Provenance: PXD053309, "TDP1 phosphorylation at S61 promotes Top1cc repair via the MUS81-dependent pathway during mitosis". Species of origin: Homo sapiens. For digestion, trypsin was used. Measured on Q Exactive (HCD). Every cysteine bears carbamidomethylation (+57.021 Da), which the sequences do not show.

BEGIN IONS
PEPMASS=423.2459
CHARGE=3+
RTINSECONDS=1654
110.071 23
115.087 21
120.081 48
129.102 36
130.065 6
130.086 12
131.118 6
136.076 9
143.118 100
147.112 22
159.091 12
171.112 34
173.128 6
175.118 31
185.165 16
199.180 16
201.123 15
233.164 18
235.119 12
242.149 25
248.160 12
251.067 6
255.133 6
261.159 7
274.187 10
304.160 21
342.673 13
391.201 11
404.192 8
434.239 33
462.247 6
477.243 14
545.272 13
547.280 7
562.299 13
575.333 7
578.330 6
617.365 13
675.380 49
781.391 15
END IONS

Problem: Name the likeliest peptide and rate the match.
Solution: LFLLPHKDQ(deam)R
Posterior probability: 0.99

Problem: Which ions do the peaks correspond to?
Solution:
120.081 → Imm-F
175.118 → y1
110.071 → Imm-H
304.160 → y2
233.164 → a2
781.391 → y6
342.673 → y5 2+
391.201 → y6 2+
261.159 → b2
547.280 → y4

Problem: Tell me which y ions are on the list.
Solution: y1, y2, y4, y5 and y6.

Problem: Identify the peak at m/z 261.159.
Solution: The ion b2 accounts for m/z 261.159: the first 2 residues (LF), charge 1+.

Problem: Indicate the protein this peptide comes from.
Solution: FACT complex subunit SSRP1 (SSRP1, Q08945), residues 242 to 251.